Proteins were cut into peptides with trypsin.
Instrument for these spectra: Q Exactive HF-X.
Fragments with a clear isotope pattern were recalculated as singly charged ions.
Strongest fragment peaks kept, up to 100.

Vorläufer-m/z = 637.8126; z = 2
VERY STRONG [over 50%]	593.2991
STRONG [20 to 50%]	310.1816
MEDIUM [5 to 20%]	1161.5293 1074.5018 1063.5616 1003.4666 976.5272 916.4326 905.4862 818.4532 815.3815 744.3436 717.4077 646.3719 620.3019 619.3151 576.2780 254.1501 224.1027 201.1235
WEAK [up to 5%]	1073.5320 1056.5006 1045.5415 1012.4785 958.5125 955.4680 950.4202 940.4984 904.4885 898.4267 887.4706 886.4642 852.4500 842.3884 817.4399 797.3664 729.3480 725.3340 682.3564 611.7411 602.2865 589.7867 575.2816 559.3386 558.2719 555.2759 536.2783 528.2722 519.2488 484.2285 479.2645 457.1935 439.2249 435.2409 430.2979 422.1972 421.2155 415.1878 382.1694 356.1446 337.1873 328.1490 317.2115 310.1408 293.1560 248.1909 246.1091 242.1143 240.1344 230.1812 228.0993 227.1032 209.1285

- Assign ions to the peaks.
  201.1235 -> b2, 228.0993 -> internal-SAS-H2O, 230.1812 -> y2-H2O, 246.1091 -> internal-SAS, 248.1909 -> y2, 254.1501 -> b3-H2O, 317.2115 -> y3-H3PO4, 415.1878 -> y3, 430.2979 -> y4-H3PO4, 528.2722 -> y4, 559.3386 -> y5-H3PO4, 646.3719 -> y6-H3PO4, 717.4077 -> y7-H3PO4, 729.3480 -> b8-H2O, 744.3436 -> y6, 797.3664 -> y7-H2O, 815.3815 -> y7, 818.4532 -> y8-H3PO4, 898.4267 -> y8-H2O, 905.4862 -> y9-H3PO4, 916.4326 -> y8, 976.5272 -> y10-H3PO4, 1003.4666 -> y9, 1056.5006 -> y10-H2O, 1063.5616 -> y11-H3PO4, 1074.5018 -> y10, 1161.5293 -> y11

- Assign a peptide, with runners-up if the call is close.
  LSASTASELS(+79.97)PK(+4.03) 0.99

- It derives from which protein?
  MAP7 domain-containing protein 1 (MAP7D1, Q3KQU3), residues 451 to 462.

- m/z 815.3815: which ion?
  m/z 815.3815, ion y7, the last 7 residues (ASELSPK), charge 1+.